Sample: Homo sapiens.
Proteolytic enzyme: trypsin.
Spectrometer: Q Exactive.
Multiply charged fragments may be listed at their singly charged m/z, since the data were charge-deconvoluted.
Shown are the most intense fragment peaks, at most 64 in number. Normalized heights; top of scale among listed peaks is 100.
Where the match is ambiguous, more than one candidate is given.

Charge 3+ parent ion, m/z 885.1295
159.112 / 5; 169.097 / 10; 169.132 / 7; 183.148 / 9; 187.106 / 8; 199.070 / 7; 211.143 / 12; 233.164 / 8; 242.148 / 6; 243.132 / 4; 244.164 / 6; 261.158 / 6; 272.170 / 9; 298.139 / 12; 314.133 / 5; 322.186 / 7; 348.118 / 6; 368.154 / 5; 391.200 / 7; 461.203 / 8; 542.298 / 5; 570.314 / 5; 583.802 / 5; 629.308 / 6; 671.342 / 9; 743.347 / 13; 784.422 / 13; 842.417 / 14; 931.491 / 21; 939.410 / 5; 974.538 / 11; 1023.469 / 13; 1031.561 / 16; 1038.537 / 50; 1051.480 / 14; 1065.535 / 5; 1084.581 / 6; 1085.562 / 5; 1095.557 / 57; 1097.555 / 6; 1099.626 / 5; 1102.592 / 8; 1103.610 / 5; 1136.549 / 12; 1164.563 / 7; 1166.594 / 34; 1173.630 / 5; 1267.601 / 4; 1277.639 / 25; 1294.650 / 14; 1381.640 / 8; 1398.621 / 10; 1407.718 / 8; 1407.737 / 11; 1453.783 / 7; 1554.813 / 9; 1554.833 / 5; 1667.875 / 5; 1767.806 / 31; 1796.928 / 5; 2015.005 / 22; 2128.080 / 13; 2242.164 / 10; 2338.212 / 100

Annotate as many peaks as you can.
mz,ion
244.16,y2 +PK
391.20,y3 +M(+15.99)
629.31,y5 +TH
743.35,y6 +N
842.42,y7 +V
1038.54,y9 +PV
1095.56,y10 +G
1166.59,y11 +A
583.80,y11²⁺
1294.65,y12 +Q
1407.74,y13 +L
1554.81,y14 +F
1667.88,y15 +L
1796.93,y16 +E
2015.01,y17 +W(+31.99)
2128.08,y18 +L
2338.21,y20 +PL
1277.64,y22²⁺ +SE
187.11,b2 +VS
974.54,y9-CH4SO
1031.56,y10-CH4SO
1102.59,y11-CH4SO
169.10,b2-H2O
298.14,b3-H2O
159.11,a2
183.15,int. PL-CO
211.14,int. PL
233.16,int. LF-CO
242.15,int. LQ
243.13,int. EL
261.16,int. LF
314.13,int. SEP
348.12,int. W(+31.99)E
461.20,int. LW(+31.99)E
542.30,int. PLLW(+31.99)
784.42,int. PLLW(+31.99)EL

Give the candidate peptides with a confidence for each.
VSEPLLW(+31.99)ELFLQAGPVVNTHM(+15.99)PK
Estimated probability: 90%

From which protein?
Splicing factor 3B subunit 4 (SF3B4, Q15427), residues 24 to 46.